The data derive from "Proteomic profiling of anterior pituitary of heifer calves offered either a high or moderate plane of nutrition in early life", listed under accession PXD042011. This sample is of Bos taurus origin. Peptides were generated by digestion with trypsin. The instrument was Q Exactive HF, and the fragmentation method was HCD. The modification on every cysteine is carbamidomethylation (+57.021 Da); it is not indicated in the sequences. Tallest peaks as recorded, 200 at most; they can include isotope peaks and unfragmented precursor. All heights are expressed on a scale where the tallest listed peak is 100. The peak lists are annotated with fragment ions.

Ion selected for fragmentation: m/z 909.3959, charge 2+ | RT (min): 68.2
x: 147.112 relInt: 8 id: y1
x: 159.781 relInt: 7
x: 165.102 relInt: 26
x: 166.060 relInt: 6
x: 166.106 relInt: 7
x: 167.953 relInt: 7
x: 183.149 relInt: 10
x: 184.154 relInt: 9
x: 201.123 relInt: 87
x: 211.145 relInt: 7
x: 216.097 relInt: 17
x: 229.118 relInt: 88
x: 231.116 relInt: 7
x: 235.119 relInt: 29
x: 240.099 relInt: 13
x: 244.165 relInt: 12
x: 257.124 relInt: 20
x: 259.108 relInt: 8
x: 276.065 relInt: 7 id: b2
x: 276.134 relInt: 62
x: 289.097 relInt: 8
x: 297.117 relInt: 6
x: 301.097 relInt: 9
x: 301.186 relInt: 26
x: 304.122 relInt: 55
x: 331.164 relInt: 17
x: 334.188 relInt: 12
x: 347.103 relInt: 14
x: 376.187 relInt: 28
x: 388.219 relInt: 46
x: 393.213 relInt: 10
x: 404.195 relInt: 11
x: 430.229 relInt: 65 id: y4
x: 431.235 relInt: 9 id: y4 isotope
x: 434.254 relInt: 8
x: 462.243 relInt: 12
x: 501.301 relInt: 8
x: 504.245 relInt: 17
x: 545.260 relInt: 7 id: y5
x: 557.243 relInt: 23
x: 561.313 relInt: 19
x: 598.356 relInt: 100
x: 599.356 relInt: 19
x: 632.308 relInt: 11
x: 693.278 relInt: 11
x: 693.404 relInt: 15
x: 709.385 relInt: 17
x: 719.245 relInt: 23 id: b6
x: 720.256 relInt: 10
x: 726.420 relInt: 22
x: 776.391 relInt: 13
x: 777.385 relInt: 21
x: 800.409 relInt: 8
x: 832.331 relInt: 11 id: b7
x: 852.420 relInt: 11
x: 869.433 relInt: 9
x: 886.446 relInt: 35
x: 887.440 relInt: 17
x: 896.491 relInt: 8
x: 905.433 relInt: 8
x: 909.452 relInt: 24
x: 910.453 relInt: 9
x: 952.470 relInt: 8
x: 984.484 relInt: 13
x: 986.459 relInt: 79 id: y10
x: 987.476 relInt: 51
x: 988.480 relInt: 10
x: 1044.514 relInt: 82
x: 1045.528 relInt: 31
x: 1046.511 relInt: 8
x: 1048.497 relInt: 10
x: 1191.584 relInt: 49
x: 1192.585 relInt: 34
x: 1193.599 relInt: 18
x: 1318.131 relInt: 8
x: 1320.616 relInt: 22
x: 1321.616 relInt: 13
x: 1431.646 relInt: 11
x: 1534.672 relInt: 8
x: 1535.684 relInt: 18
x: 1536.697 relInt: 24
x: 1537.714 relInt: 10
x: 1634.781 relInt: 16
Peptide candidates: {"DCGEWAIPGGMVDPGEK": "highly likely"}
Mods: only the fixed ones
Formula: C77H116N20O27S2
Theoretical neutral mass: 1816.7760 Da
Mass error: +0.7 ppm
Intensity explained: 12%
Bond coverage: 6 of 16
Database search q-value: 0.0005
From protein: Nudix hydrolase 9 (NUDT9, F6RY34)
Neutral mass: 1816.777 Da
Likely also present: DLFQQGAPHVVSQEFGTCQPLSGPK (3+, m/z 909.78): 229.118 b2 | 244.165 y2 | 301.186 y3 | 376.187 b3 | 388.219 y4 | 501.301 y5 | 504.245 b4 | 598.356 y6 | 632.308 b5 | 726.420 y7 | 886.446 y8 | 1044.514 y10 | 1191.584 y11 | 1634.781 y15